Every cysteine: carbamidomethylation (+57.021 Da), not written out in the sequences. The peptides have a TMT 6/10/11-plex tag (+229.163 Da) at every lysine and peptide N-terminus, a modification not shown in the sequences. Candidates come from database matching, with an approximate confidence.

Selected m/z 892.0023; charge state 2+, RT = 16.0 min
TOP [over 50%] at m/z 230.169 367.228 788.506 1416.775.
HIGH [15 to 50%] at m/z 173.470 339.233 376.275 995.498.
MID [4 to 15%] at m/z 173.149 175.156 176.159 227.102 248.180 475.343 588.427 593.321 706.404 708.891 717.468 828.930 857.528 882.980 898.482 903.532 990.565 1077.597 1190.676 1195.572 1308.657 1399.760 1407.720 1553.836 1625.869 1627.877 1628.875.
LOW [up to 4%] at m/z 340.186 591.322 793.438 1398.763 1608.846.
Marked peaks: y1 at 376.275, y2 at 475.343, y3 at 588.427, y4 at 717.468, y5 at 788.506, y6 at 903.532, y7 at 990.565, y8 at 1077.597, y9 at 1190.676, y11 at 1416.775, y11^2+ at 708.891, b1 at 367.228, b3 at 593.321, b4 at 706.404, b5 at 793.438, b7 at 995.498, b9 at 1195.572, b10 at 1308.657, b11 at 1407.720, y11-H2O at 1398.763, y11-NH3 at 1399.760, a1 at 339.233, internal-PE at 227.102, internal-PEL at 340.186, intact tag at 230.169
Suggested sequence: HPELSSN(+0.98)AELVK, probability 99%
Precursor mass error: -1.6 ppm | Intensity explained: 83% | Protein match: Malate dehydrogenase (CTHT_0032190, G0S4Z3) | Protein positions: 210-221 | Species: Chaetomium thermophilum | Observed mass: 1781.990 Da

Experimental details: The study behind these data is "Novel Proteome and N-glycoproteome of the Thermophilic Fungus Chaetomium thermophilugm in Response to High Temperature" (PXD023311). The sample analysed here came from Thermochaetoides thermophila. Experimental condition: strain: CGMCC 3.17990; material: mycelium; medium: CCM medium; time: 3 days growth; temperature: 30, 50 and 55 °C mixed in one TMT set; fraction: 8. The protease here was trypsin. Spectra from Q Exactive Plus, fragmentation method HCD.